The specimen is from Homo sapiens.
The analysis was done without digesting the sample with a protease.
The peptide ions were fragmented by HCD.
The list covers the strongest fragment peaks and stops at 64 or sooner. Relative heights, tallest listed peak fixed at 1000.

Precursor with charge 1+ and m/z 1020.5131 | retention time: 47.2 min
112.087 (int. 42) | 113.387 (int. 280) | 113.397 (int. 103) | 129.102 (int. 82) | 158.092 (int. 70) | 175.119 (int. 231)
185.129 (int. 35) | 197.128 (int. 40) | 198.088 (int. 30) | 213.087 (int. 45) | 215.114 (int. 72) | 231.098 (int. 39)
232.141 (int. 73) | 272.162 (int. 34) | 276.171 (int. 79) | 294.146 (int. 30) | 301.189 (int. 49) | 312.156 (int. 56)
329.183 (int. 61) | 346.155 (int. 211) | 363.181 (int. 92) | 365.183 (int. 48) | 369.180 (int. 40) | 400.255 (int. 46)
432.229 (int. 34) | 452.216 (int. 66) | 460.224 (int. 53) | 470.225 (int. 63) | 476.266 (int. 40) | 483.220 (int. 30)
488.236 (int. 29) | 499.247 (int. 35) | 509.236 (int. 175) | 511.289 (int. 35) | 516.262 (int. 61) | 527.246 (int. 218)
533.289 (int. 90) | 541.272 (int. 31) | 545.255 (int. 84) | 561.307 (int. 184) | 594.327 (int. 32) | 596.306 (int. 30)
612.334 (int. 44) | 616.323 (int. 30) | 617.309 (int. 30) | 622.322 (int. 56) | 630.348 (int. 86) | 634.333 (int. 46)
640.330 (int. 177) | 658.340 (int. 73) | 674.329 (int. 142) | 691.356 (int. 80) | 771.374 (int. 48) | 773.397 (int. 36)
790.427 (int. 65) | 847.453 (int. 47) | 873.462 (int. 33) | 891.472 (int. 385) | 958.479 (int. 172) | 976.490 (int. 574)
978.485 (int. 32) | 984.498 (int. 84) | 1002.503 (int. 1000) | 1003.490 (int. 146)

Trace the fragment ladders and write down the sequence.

The precursor at m/z 1020.5131, charge 1+, has a neutral mass of 1019.506 Da.

From the C-terminus, the y series, with water plus one proton (19.018) as its origin:
y1 175.119: +156.101 = R
y2 232.141: +57.022 = G
y3 363.181: +131.040 = M
y4 476.266: +113.085 = L/I
y5 533.289: +57.023 = G
y6 634.333: +101.044 = T
y7 691.356: +57.023 = G
y8 790.427: +99.071 = V
y9 891.472: +101.045 = T
From the final y ion to the whole peptide (MH+): 129.04 = E

b ions: N-terminus first, starting mass one proton (1.007):
b2 231.098: +230.091 = tentatively E + T, or M + V, order unknown
b? 488.236: +257.138 = tentatively E + K, or R + T, order unknown
b? 545.255: +57.019 = G
b? 658.340: +113.085 = L/I
Delta (MH+ - H2O - last b): 344.16 = a gap, left open

The assignment is ETVGTGIMGR, and calculation gives its mass as 1019.507 Da. The steps do not tell L from I, so the letters chosen there are not shown by the ladders.

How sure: 99%
Explained peaks: 112.09: immonium R-NH3, 175.12: y1, 231.10: b2, 232.14: y2, 272.16: TGI internal, 329.18: GTGI internal, 363.18: y3, 470.23: b5-H2O, 476.27: y4, 488.24: b5, 516.26: y5-NH3, 527.25: b6-H2O, 533.29: y5, 545.26: b6, 616.32: y6-H2O, 617.31: y6-NH3, 630.35: a7, 634.33: y6, 640.33: b7-H2O, 658.34: b7, 674.33: y7-NH3, 691.36: y7, 771.37: b8-H2O, 773.40: y8-NH3, 790.43: y8, 873.46: y9-H2O, 891.47: y9, 1002.50: prec-H2O, 1003.49: prec-NH3